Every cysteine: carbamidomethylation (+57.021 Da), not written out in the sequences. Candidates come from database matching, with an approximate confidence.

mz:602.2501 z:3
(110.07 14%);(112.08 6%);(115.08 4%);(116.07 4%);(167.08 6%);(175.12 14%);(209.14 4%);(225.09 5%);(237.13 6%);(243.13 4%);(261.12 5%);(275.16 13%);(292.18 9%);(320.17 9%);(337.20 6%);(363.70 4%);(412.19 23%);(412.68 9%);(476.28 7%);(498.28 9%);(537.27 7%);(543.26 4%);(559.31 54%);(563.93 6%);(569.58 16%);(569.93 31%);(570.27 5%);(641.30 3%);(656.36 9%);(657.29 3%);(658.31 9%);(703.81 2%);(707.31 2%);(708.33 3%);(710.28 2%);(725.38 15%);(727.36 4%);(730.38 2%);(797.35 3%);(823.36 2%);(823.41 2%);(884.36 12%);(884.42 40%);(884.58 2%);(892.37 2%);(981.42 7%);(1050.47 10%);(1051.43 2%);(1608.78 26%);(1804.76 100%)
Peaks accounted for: {"175.12": "y1+ +R", "498.28": "y4+ +SHV", "658.31": "y5+ +C", "884.42": "y7+ +PE", "320.17": "b2+ +RY", "476.28": "b3+ +R", "657.29": "b4+ +T(+79.97)", "1050.47": "y9-H3PO4+", "559.31": "b4-H3PO4+", "656.36": "b5-H3PO4+", "823.36": "b6-H3PO4+", "412.19": "b6-H3PO4++", "292.18": "a2+", "110.07": "imm(H)"}
Match: RYRT(+79.97)PS(+79.97)PECSHVR
Chance of being right: 99%
Theoretical neutral mass: 1803.7277 Da
Intensity explained: 39%
Backbone bonds with an ion: 7 of 12
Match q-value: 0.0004
Precursor neutral mass: 1803.728 Da
Order taken from the database: R1-Y2, P5-S6, P7-E8, S10-V12

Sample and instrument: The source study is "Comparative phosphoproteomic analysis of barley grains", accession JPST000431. Sample conditions: organism: Hordeum vulgare; material: seed embryo; extract: phosphopeptide enrichment (HAMMOC). Digested with trypsin. Measured on TripleTOF 5600.